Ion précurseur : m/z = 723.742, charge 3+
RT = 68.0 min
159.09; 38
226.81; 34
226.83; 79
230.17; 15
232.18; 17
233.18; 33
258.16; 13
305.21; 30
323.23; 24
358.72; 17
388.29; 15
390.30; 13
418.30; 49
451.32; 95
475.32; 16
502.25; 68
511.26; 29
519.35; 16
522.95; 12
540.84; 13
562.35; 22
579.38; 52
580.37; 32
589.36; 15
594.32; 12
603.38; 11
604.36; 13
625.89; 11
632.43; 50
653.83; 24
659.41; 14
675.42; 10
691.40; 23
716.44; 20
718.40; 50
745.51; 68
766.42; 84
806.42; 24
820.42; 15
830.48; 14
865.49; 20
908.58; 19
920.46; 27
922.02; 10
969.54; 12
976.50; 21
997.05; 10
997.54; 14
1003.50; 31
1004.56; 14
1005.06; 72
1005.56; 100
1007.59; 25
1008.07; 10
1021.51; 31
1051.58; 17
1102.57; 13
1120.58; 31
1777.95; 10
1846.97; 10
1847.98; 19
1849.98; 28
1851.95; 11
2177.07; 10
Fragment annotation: 451.32 -> y1 +K[TMTpro] | 579.38 -> y2 +Q | 716.44 -> y3 +H | 358.72 -> y3^2+ | 830.48 -> y4 +N | 418.30 -> b1 +[TMTpro]-L | 519.35 -> b2 +T | 632.43 -> b3 +L | 745.51 -> b4 +L | 908.58 -> b5 +Y | 562.35 -> y2-NH3 | 390.30 -> a1 | 305.21 -> tag ion
Likeliest peptide: [TMTpro]-LTLLYNTSENHQK[TMTpro]
How sure: 99%
Close rivals: none
Modifications: a TMTpro tag on the N-terminus and a TMTpro tag on K13; Calculated monoisotopic mass: 2168.2087 Da; Explained intensity: 26%; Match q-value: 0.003; Order taken from the database: N6-E9
Likely co-fragmented peptide: [TMTpro]-IDASDNTVWVGEEK[TMTpro]/3 at m/z 724.39, with 580.37 -> y2 | 604.36 -> b3 | 691.40 -> b4 | 766.42 -> y4 | 806.42 -> b5 | 865.49 -> y5 | 920.46 -> b6 | 1021.51 -> b7 | 1051.58 -> y6 | 1120.58 -> b8

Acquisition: Proteolysis was carried out with trypsin. Data were collected on Orbitrap Fusion Lumos.